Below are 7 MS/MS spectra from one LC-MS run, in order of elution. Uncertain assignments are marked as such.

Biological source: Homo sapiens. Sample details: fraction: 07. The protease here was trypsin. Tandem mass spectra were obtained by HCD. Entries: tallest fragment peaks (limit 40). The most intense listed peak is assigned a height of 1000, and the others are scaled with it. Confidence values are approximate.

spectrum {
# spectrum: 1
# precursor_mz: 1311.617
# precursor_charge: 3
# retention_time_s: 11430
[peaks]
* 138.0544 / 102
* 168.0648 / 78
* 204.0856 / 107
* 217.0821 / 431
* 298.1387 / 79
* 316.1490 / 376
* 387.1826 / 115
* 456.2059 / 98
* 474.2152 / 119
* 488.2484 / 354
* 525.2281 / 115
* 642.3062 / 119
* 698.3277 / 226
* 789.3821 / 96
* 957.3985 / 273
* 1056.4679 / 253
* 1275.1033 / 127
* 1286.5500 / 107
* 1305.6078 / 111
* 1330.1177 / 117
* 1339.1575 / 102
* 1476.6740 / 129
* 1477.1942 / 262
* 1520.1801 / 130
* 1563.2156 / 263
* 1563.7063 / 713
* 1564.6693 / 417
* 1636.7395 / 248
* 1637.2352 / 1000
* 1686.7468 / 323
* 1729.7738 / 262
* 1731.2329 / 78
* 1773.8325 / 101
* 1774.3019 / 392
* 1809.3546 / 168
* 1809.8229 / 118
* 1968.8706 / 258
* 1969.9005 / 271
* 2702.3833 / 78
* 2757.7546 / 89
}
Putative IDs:
- SEVASSVFSSSSTQGVTNHAPLSGESLTQ[+0.9840]VGSDC[+57.0215]YTVR 90%
From protein: Oxysterol-binding protein-related protein 11 (OSBPL11, Q9BXB4) | Observed mass: 3931.829 Da
Interpreted peaks:
  1637.2352 y31++
  1563.7063 y30++
  217.0821 b2
  316.1490 b3
  1686.7468 y32++
  957.3985 y8
  1969.9005 y18
  1056.4679 y9
  698.3277 y5
  1809.3546 y35++
  1520.1801 y29++
  1476.6740 y28++
  1275.1033 y24++
  642.3062 b7-H2O
  474.2152 b5
  1330.1177 y25-H2O++
  387.1826 b4
  1305.6078 p-H2O+++
  1286.5500 y11
  1773.8325 y34++
  456.2059 b5-H2O
  789.3821 b8-H2O
  298.1387 b3-H2O

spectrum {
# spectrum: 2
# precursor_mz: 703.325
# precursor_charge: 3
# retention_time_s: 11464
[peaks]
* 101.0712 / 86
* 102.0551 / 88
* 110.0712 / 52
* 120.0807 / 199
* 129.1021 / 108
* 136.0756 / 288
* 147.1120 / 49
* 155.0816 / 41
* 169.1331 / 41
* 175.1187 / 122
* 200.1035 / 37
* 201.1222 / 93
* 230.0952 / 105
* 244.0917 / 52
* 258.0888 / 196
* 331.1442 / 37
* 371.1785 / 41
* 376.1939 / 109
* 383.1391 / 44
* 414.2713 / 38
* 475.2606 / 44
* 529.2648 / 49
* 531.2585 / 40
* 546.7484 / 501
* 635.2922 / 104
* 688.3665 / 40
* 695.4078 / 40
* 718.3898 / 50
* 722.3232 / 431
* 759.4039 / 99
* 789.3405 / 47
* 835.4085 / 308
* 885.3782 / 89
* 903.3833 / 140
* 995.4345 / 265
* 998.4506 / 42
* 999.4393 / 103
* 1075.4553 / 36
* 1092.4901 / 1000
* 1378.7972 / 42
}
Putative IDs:
- QAMSLEENLPC[+57.0215]ISC[+57.0215]VSNR 99%
From protein: Plexin-B2 (PLXNB2, O15031) | Observed mass: 2106.953 Da
Interpreted peaks:
  1092.4901 y9
  546.7484 y9++
  722.3232 y6
  835.4085 y7
  995.4345 y8
  258.0888 internal PC[+57.0215]
  903.3833 b8
  175.1187 y1
  376.1939 y3
  230.0952 internal PC[+57.0215]-CO
  635.2922 y5
  999.4393 b9-NH3
  201.1222 internal SL
  885.3782 b8-H2O
  102.0551 immonium E
  101.0712 a1
  244.0917 internal EN
  789.3405 b7
  475.2606 y4
  998.4506 b9-H2O
  531.2585 b5
  200.1035 b2
  331.1442 b3
  1075.4553 y9-NH3

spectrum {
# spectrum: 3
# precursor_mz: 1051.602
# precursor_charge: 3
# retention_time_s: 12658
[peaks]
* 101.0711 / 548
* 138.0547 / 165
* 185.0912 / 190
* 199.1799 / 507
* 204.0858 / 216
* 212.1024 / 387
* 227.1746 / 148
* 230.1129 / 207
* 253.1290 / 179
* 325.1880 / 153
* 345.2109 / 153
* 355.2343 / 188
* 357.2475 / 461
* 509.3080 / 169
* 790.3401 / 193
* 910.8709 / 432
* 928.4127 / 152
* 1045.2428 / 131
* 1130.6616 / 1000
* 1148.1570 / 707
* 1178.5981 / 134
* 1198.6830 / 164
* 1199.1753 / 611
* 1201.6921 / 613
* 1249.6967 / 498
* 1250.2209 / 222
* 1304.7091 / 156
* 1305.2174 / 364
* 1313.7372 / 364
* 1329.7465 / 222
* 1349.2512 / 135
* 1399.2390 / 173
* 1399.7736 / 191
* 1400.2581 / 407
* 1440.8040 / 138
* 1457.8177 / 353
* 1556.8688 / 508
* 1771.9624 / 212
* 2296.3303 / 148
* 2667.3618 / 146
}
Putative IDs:
- IIQTAQTTPVQTVTIVQQAPLGQHQLPIK picked at isotope +1 65%
- IIQTAQ[+0.9840]TTPVQTVTIVQQAPLGQHQLPIK 15%
- IIQTAQTTPVQ[+0.9840]TVTIVQQAPLGQHQLPIK 10%
From protein: Forkhead box protein K2 (FOXK2, Q01167) | Observed mass: 3151.784 Da (M+1 peak)
Interpreted peaks (top candidate):
  1130.6616 y10
  1148.1570 y21++
  1201.6921 y11
  1199.1753 y22++ M+1
  101.0711 immonium Q
  1556.8688 y14
  199.1799 a2
  357.2475 y3
  212.1024 internal QT-H2O
  1305.2174 y24-NH3++ M+1
  1457.8177 y13
  1329.7465 y12
  230.1129 internal QT
  355.2343 b3
  509.3080 b5-H2O
  1198.6830 y22++
  1304.7091 y24-NH3++
  325.1880 internal PVQ
  227.1746 b2
  1440.8040 y13-NH3
  1045.2428 p-H2O+++

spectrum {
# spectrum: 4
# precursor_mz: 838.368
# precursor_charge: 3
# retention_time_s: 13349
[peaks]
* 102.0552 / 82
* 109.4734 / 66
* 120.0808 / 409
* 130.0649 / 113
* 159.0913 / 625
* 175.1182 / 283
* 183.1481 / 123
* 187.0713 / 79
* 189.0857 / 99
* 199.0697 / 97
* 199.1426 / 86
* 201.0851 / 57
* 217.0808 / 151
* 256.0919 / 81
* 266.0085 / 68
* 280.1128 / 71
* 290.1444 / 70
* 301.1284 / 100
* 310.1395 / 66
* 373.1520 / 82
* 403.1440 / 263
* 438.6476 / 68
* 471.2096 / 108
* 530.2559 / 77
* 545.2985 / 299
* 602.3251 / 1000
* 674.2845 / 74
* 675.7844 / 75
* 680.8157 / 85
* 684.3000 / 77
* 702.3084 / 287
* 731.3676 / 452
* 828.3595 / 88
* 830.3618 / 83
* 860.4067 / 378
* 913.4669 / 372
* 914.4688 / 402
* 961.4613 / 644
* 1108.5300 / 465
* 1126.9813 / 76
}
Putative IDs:
- DTGEWLGAWNNC[+57.0215]FTEEGPSSVR picked at isotope +1 90%
From protein: NHL repeat-containing protein 3 (NHLRC3, Q5JS37) | Observed mass: 2512.082 Da (M+1 peak)
Interpreted peaks:
  602.3251 y6
  961.4613 y9
  159.0913 immonium W
  1108.5300 y10
  731.3676 y7
  120.0808 immonium F
  860.4067 y8
  545.2985 y5
  702.3084 b6
  175.1182 y1
  403.1440 b4
  217.0808 b2
  301.1284 internal WN
  189.0857 a2
  199.0697 b2-H2O
  830.3618 b8
  102.0552 immonium E
  373.1520 internal GEW
  256.0919 b3-H2O
  187.0713 internal GE
  684.3000 b6-H2O

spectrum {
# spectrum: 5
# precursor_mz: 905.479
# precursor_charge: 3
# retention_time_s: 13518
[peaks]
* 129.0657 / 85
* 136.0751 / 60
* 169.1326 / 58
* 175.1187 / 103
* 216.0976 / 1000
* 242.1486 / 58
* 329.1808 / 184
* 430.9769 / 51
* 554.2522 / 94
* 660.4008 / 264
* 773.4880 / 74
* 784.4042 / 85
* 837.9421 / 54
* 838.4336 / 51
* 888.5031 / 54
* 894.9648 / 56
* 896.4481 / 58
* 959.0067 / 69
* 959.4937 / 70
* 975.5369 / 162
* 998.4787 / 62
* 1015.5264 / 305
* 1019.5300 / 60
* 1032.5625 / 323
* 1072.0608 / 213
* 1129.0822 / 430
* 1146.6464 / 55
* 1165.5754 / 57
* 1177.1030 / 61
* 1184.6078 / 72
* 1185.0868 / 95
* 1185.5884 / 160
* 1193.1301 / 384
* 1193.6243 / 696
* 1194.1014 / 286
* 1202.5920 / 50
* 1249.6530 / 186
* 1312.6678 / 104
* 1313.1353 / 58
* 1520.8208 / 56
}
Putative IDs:
- TNIQNLNQLREDELGSDISALTLR picked at isotope +1 90%
From protein: A-kinase anchor protein 9 (AKAP9, Q99996) | Observed mass: 2713.415 Da (M+1 peak)
Interpreted peaks:
  216.0976 b2
  1193.6243 y21++ M+1
  1129.0822 y20++
  1193.1301 y21++
  1032.5625 y10
  1015.5264 y18++
  660.4008 y6
  1072.0608 y19++
  1249.6530 y22++
  329.1808 b3
  975.5369 y9
  175.1187 y1
  554.2522 b5-NH3
  773.4880 y7
  1184.6078 y21-NH3++
  242.1486 internal IQ
  837.9421 y15++
  888.5031 y8

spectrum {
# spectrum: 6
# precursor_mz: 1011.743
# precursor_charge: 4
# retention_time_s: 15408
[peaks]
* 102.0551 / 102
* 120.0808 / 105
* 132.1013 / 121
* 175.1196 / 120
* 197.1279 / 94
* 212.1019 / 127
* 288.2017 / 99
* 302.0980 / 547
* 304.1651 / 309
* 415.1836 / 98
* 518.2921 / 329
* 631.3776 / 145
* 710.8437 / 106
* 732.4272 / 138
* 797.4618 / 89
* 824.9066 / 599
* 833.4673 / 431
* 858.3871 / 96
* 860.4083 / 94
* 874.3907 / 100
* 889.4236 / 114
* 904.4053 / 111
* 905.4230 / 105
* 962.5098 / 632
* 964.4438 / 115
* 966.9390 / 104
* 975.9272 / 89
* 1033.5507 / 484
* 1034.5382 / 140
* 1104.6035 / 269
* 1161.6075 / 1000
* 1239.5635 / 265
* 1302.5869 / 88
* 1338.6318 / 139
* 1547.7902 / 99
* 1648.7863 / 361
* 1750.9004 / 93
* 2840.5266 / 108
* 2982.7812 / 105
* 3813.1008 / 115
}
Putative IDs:
- EELDKYWSQQIEESTTVVTTQ[+0.9840]SAEVGAAETTLTELR 50%
- EELDKYWSQQ[+0.9840]IEESTTVVTTQSAEVGAAETTLTELR 15%
- EELDKYWSQ[+0.9840]QIEESTTVVTTQSAEVGAAETTLTELR 15%
- EELDKYWSQQIEESTTVVTTQSAEVGAAETTLTELR picked at isotope +1 10%
From protein: Keratin, type I cytoskeletal 18 (KRT18, P05783) | Observed mass: 4042.943 Da
Interpreted peaks (top candidate):
  1161.6075 y11
  962.5098 y8
  1033.5507 y9
  833.4673 y7
  518.2921 y4
  1104.6035 y10
  631.3776 y5
  732.4272 y6
  175.1196 y1
  964.4438 b7
  710.8437 b11++
  102.0551 a1
  874.3907 b14-H2O++
  288.2017 y2
  1547.7902 y15
  975.9272 b16-NH3++

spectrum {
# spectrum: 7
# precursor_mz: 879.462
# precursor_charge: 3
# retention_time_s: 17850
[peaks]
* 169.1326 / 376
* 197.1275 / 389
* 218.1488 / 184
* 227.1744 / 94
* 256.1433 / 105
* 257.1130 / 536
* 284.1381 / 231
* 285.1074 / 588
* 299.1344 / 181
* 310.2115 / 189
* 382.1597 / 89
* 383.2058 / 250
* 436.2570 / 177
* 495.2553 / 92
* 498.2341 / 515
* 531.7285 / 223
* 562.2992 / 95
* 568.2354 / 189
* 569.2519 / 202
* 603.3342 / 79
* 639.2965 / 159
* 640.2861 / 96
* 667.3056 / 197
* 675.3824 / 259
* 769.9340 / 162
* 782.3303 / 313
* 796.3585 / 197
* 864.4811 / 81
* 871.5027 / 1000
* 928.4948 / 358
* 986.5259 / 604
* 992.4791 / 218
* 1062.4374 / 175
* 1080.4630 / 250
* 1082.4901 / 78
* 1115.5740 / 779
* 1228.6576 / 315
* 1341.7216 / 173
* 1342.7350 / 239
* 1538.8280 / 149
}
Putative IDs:
- DKRWVDPN[+0.9840]SPVLLEDPVLC[+57.0215]ALAK 85%
From protein: Aldo-keto reductase family 1 member C3 (AKR1C3, P42330) | Observed mass: 2635.364 Da
Interpreted peaks:
  871.5027 y8
  1115.5740 y10
  986.5259 y9
  498.2341 b8-NH3++
  197.1275 internal PV
  169.1326 internal PV-CO
  1228.6576 y11
  675.3824 y6
  383.2058 b3-NH3
  1342.7350 y12 M+1
  310.2115 internal PVL
  218.1488 y2
  436.2570 y8++
  1341.7216 y12
  562.2992 y5
  227.1744 internal LL
  1082.4901 b9-NH3